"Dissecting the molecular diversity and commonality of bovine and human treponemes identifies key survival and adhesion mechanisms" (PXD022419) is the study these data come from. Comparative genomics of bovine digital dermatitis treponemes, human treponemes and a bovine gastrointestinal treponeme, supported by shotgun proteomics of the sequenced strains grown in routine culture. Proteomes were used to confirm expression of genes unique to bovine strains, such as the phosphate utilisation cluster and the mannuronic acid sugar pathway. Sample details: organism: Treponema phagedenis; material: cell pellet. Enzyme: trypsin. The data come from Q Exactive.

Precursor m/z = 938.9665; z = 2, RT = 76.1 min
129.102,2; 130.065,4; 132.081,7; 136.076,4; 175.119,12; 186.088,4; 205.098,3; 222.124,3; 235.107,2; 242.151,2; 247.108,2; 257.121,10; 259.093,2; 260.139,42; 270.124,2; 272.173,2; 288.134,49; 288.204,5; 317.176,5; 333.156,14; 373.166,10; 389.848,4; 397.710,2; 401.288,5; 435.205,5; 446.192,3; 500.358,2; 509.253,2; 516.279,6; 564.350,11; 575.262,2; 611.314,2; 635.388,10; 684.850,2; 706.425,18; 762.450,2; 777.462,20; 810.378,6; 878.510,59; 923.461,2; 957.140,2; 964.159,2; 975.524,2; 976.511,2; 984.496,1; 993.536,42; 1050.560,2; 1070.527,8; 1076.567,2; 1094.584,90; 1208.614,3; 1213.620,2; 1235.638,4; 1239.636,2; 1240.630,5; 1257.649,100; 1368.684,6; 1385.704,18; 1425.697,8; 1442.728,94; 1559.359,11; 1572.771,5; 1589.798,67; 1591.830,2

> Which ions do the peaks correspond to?
immonium Y = 136.08, y1 = 175.12, int(GQ) = 186.09, int(FG) = 205.10, int(AY) = 235.11, a2 = 260.14, b2-H2O = 270.12, b2 = 288.13, y2 = 288.20, int(FGQ) = 333.16, y3 = 401.29, b3 = 435.21, y4 = 564.35, y5 = 635.39, y12-NH3²⁺ = 684.85, y6 = 706.43, y7 = 777.46, y8 = 878.51, y9-H2O = 975.52, y9-NH3 = 976.51, y9 = 993.54, y10-H2O = 1076.57, y10 = 1094.58, y11-H2O = 1239.64, y11-NH3 = 1240.63, y11 = 1257.65, y12-NH3 = 1368.68, y12 = 1385.70, y13-NH3 = 1425.70, y13 = 1442.73, y14-NH3 = 1572.77, y14 = 1589.80

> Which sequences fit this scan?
{"TWFGQYTDTAAAYLLR": "almost certain, 99%"}

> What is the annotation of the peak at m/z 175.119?
Assignment for m/z 175.119: y1, i.e. the last residue (R), charge 1+.

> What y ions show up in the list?
y1, y2, y3, y4, y5, y6, y7, y8, y9, y10, y11, y12, y13 and y14.

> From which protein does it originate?
Soluble ligand binding domain-containing protein (TPHV1_60118, A0A0B7H1M5, Treponema phagedenis), residues 345 to 360 (shared; other genes: 1).

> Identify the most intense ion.
The ion y11 gives the peak at m/z 1257.649; it corresponds to the last 11 residues (YTDTAAAYLLR), charge 1+.